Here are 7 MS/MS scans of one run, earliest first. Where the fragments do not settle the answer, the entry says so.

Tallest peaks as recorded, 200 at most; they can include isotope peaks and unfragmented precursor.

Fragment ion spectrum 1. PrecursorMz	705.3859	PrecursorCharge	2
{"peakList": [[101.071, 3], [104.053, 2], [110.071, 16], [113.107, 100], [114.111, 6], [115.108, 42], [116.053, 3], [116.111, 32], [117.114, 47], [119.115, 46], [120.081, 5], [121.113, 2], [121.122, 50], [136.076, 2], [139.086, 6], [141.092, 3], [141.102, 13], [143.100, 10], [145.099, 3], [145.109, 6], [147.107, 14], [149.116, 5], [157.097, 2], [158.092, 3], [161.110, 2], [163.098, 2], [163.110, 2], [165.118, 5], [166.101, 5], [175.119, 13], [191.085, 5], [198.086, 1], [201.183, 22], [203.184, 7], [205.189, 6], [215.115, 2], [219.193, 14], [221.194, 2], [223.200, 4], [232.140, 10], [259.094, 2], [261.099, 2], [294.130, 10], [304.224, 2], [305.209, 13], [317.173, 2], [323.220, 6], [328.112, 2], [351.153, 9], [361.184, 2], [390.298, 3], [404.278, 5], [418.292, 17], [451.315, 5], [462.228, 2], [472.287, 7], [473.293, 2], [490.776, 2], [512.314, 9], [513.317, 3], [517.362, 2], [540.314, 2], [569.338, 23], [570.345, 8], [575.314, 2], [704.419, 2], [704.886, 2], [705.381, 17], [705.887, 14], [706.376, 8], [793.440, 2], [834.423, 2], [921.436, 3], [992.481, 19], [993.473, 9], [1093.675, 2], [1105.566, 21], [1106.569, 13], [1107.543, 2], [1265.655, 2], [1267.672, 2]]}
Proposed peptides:
  (+304.21)-IASQMITEGR | probable
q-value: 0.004
Matched peaks: 101.07 imm(Q), 104.05 imm(M), 113.11 reporter, 114.11 reporter, 115.11 reporter, 116.11 reporter, 117.11 reporter, 119.12 reporter, 121.11 reporter, 121.12 reporter, 158.09 y1-NH3, 175.12 y1, 215.12 y2-NH3, 232.14 y2, 361.18 y3, 390.30 a1, 418.29 b1, 462.23 y4, 575.31 y5, 834.42 y7, 921.44 y8, 992.48 y9

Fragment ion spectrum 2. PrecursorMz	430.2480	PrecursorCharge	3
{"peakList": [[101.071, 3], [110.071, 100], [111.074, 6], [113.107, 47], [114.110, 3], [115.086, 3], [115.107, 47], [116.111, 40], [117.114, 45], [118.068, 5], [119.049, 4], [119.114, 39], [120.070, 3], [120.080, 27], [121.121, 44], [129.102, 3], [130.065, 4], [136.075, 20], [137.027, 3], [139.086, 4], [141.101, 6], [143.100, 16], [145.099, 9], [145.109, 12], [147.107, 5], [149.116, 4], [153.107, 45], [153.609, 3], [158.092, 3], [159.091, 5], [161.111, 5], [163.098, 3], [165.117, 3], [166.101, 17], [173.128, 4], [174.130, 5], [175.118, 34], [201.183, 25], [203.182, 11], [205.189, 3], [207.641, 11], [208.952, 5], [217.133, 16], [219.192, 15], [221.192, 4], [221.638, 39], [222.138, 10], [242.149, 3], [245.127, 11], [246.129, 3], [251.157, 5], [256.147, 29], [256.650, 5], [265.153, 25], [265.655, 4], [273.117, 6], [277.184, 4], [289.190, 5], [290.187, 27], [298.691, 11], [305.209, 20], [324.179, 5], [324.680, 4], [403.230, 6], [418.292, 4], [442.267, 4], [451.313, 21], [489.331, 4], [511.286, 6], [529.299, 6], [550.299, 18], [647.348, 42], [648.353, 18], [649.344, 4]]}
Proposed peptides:
  (+304.21)-HSLPFLDR | likely
Matched peaks: 110.07 imm(H), 111.07 imm(H) 13C, 113.11 reporter, 114.11 reporter, 115.11 reporter, 116.11 reporter, 117.11 reporter, 119.11 reporter, 121.12 reporter, 158.09 y1-NH3, 175.12 y1, 217.13 int(PF-CO), 221.64 b1(2+), 222.14 b1(2+) 13C, 245.13 int(PF), 246.13 int(PF) 13C, 256.15 b2-H2O(2+), 256.65 b2-H2O(2+) 13C, 265.15 b2(2+), 265.66 b2(2+) 13C, 273.12 y2-NH3, 305.21 whole tag, 324.18 y5(2+), 324.68 y5(2+) 13C, 403.23 y3, 442.27 b1, 511.29 b2-H2O, 529.30 b2, 550.30 y4, 647.35 y5, 648.35 y5 13C

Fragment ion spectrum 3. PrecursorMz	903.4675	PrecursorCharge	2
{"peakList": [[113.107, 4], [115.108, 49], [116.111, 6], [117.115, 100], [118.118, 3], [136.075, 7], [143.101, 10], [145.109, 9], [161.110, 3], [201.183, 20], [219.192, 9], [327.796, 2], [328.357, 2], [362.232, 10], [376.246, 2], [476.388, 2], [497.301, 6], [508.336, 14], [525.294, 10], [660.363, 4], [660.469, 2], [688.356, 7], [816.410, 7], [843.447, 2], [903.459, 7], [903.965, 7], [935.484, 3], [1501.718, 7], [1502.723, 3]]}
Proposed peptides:
  (+304.21)-GYYQFGYDGK(+304.21) | probable
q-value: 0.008
Matched peaks: 113.11 reporter, 115.11 reporter, 116.11 reporter, 117.12 reporter, 118.12 reporter, 136.08 imm(Y), 362.23 b1, 497.30 a2, 508.34 y2, 525.29 b2, 660.36 a3, 688.36 b3, 816.41 b4, 843.45 y5, 903.46 p(2+), 903.97 p(2+) 13C

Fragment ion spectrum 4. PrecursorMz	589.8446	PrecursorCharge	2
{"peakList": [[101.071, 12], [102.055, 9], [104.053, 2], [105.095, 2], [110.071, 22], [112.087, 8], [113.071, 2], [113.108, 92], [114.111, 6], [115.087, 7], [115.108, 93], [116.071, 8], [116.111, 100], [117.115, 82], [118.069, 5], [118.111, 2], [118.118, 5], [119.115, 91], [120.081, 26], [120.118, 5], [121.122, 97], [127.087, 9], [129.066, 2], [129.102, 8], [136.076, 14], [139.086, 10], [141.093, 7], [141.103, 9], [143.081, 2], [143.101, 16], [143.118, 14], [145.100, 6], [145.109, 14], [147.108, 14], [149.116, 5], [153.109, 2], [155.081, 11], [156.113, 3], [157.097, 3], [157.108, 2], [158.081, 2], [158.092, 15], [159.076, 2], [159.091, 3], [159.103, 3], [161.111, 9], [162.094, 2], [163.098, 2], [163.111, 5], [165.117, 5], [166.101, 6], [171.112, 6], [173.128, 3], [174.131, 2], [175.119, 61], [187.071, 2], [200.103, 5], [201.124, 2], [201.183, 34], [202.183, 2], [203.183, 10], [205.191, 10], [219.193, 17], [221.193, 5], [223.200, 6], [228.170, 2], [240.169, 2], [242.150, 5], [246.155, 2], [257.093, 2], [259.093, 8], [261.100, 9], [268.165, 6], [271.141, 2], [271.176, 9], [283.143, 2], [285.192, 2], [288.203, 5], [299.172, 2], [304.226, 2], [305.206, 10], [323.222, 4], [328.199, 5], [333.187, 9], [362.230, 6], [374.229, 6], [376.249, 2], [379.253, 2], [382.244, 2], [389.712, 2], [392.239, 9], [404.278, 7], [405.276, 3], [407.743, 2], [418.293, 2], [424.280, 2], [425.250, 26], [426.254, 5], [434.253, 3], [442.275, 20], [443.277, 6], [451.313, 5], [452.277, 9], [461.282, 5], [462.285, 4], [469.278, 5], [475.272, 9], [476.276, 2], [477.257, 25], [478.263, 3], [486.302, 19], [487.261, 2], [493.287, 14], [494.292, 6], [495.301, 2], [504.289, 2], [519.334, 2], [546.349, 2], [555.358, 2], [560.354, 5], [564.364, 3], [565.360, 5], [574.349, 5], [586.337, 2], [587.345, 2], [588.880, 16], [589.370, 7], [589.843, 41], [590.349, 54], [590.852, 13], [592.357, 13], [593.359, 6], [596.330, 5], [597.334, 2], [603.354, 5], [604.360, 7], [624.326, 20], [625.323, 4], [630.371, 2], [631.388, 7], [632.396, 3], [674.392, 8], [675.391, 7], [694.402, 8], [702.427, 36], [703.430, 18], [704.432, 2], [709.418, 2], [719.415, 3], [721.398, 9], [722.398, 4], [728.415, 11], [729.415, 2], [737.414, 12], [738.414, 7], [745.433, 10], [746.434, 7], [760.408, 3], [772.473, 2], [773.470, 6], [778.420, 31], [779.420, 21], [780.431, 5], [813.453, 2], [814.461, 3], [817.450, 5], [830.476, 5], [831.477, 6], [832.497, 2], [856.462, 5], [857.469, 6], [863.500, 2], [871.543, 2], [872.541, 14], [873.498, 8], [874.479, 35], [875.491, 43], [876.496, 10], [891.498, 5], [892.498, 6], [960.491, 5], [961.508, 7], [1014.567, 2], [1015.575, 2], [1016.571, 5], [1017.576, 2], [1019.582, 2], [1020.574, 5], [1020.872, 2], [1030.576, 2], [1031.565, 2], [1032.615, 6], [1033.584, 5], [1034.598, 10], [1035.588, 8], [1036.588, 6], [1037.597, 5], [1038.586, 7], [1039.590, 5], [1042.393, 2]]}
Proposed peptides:
  (+304.21)-GDFIPGLR | likely
Matched peaks: 112.09 imm(R-NH3), 113.11 reporter, 114.11 reporter, 115.11 reporter, 116.11 reporter, 117.12 reporter, 118.11 reporter, 118.12 reporter, 119.12 reporter, 120.12 reporter, 121.12 reporter, 157.11 y1-H2O, 158.09 y1-NH3, 175.12 y1, 268.17 int(IPG), 271.18 y2-NH3, 288.20 y2, 328.20 y3-NH3, 362.23 b1, 425.25 y4-NH3, 426.25 y4-NH3 13C, 442.28 y4, 443.28 y4 13C, 477.26 b2, 478.26 b2 13C, 555.36 y5, 589.84 p(2+), 590.35 p(2+) 13C, 590.85 p(2+) 13C2, 596.33 a3, 597.33 a3 13C, 624.33 b3, 702.43 y6, 703.43 y6 13C, 704.43 y6 13C2, 709.42 a4, 737.41 b4, 738.41 b4 13C, 817.45 y7, 891.50 b6

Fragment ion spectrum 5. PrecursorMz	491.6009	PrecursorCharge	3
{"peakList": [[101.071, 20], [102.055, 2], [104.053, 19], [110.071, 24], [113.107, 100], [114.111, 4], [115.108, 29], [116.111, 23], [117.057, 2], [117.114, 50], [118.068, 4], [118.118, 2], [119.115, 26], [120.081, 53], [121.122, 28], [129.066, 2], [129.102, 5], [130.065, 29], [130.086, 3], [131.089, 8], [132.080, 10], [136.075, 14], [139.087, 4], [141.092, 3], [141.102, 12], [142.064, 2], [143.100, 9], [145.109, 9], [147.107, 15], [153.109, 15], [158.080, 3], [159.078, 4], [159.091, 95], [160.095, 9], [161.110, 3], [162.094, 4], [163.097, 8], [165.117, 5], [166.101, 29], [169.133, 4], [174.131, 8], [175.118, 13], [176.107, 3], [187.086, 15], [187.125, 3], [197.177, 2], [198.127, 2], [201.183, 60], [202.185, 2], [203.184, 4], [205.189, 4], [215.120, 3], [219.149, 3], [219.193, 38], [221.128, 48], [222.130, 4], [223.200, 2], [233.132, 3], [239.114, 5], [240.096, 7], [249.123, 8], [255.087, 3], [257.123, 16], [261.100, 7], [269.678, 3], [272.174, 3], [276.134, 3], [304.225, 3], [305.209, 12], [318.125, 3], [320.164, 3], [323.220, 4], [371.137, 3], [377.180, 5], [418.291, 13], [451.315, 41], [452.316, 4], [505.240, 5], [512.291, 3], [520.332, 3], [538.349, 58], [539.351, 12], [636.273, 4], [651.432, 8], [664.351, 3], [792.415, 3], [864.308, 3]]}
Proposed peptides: none found

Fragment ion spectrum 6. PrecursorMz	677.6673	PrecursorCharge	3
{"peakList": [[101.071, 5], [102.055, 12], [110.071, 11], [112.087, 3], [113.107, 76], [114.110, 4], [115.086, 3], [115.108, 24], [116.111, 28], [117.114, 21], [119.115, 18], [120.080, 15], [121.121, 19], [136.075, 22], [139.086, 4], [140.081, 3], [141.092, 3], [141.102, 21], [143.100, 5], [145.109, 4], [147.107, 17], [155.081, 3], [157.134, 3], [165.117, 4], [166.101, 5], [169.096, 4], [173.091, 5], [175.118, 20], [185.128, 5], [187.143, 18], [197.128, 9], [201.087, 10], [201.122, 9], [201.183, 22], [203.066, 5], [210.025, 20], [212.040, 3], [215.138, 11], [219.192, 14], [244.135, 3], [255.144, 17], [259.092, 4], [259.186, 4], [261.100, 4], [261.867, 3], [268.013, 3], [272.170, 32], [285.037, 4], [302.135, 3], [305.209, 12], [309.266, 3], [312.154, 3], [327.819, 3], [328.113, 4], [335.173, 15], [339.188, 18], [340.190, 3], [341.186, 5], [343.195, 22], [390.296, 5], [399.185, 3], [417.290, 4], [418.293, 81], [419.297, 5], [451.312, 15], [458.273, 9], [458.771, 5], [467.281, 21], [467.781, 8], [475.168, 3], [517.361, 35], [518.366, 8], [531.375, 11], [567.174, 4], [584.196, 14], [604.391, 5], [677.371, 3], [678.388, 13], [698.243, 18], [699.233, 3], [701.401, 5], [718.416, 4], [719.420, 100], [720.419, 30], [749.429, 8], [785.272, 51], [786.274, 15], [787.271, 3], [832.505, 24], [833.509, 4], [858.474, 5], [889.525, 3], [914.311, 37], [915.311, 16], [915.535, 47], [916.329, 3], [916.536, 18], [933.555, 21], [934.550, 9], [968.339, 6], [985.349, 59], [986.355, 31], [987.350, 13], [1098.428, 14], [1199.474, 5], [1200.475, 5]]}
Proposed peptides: unassigned

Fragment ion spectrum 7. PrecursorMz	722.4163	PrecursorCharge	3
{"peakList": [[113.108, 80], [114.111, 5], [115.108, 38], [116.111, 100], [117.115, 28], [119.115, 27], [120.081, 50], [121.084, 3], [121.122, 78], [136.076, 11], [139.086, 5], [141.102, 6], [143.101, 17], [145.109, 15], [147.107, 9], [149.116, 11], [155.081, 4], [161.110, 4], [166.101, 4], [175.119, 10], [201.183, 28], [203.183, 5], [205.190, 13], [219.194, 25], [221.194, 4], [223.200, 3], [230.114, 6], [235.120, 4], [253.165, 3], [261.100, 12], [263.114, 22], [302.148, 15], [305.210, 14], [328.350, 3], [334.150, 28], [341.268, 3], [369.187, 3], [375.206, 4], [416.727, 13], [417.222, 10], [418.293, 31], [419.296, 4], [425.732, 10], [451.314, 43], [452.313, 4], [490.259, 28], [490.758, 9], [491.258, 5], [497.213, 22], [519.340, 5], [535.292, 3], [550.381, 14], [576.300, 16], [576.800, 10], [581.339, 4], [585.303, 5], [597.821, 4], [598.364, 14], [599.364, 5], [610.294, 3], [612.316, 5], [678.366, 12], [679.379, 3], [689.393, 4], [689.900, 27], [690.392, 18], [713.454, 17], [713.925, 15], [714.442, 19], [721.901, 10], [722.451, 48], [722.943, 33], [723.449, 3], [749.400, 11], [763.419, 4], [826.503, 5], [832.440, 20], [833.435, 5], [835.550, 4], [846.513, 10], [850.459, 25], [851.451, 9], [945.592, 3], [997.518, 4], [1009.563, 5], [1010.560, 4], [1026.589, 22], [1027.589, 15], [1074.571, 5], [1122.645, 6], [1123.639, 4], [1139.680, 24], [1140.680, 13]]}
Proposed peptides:
  (+304.21)-GSTQATFATAVLYVK(+304.21) | confident
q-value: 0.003
Matched peaks: 113.11 reporter, 114.11 reporter, 115.11 reporter, 116.11 reporter, 117.12 reporter, 119.12 reporter, 121.12 reporter, 136.08 imm(Y), 305.21 whole tag, 451.31 y1, 452.31 y1 13C, 550.38 y2, 678.37 b4, 749.40 b5, 832.44 b6-H2O, 997.52 b7

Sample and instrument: Cleavage enzyme: trypsin. Acquisition was done on Q Exactive.